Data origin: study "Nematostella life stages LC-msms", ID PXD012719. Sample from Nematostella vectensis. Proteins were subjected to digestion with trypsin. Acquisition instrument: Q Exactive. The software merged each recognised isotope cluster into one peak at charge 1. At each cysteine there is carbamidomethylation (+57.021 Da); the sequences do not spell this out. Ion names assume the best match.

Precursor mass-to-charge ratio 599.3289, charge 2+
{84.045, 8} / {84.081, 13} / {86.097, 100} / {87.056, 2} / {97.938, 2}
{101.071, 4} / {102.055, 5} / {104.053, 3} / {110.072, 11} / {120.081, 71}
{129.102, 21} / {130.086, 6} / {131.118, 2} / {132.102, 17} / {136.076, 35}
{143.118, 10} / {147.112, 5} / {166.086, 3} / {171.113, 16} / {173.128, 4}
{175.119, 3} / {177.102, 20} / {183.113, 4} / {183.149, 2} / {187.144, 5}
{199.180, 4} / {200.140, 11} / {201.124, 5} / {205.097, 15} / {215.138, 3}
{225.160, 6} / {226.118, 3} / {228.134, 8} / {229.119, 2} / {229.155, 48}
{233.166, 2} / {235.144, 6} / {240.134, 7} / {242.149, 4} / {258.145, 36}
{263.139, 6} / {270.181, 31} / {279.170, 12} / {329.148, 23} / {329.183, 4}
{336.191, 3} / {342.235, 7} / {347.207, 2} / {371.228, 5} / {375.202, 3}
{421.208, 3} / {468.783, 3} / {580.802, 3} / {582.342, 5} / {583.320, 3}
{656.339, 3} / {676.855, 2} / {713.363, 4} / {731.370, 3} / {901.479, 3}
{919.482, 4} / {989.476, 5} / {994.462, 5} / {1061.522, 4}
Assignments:
y(1) 132.102
y(2) 279.170
y(3) 336.191
b(2) 258.145
b(3) 421.208
b(9) 919.482
b(2)-18 240.134
b(7)-18 731.370
b(9)-18 901.479
a(1) 102.055
internal GI-28 143.118
internal GI 171.113
internal TV-28 173.128
internal GF-28 177.102
internal TV-18 183.113
internal TV 201.124
internal GF 205.097
internal GIG 228.134
internal VGI 270.181
internal ATVG 329.183
internal TVGI 371.228
internal GIGF 375.202
immonium E-18 84.045
immonium K-17 84.081
immonium L/I 86.097
immonium F 120.081
immonium Y 136.076
Best match: EKYATVGIGFL
Reliability: 99%
PTMs: none | Molecular formula: C57H88N12O16 | Calculated mass: 1196.6441 Da | Explained intensity: 66% | Backbone bonds with an ion: 5 of 10 | Source protein: Acid phosphatase (NEMVEDRAFT_v1g239170, A7RLP2) | Precursor neutral mass: 1196.643 Da | Cleavage: one end was not made by the enzyme | Residues whose order the peaks leave open: E1-K2, A4-I8